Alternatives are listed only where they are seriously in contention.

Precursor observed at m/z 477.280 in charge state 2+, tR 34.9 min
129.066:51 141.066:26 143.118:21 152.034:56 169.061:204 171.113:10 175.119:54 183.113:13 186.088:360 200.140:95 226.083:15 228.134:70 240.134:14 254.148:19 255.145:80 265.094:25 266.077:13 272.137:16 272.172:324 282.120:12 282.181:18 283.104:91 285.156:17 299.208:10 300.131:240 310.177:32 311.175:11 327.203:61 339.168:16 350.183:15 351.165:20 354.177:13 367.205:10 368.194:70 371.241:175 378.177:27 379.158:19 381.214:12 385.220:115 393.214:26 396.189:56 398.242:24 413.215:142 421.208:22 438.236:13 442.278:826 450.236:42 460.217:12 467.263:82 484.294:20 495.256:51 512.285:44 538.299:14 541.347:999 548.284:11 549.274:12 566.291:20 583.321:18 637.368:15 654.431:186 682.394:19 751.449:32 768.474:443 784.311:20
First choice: GQNLVAVPR (almost certain)
PTMs: none
Monoisotopic mass: 952.5454 Da
Protein's organism: Homo sapiens
Ions assigned:
175.119,y1
272.172,y2
371.241,y3
442.278,y4
541.347,y5
654.431,y6
768.474,y7
186.088,b2
300.131,b3
413.215,b4
512.285,b5
583.321,b6
682.394,b7
255.145,y2-NH3
751.449,y7-NH3
169.061,b2-NH3
282.120,b3-H2O
283.104,b3-NH3
396.189,b4-NH3
495.256,b5-NH3
566.291,b6-NH3
272.137,a3
385.220,a4
143.118,internal-VA-CO
171.113,internal-VA
200.140,internal-NL-CO
228.134,internal-NL
327.203,internal-NLV
398.242,internal-NLVA

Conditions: organism=Homo sapiens. The fragmentation method was HCD.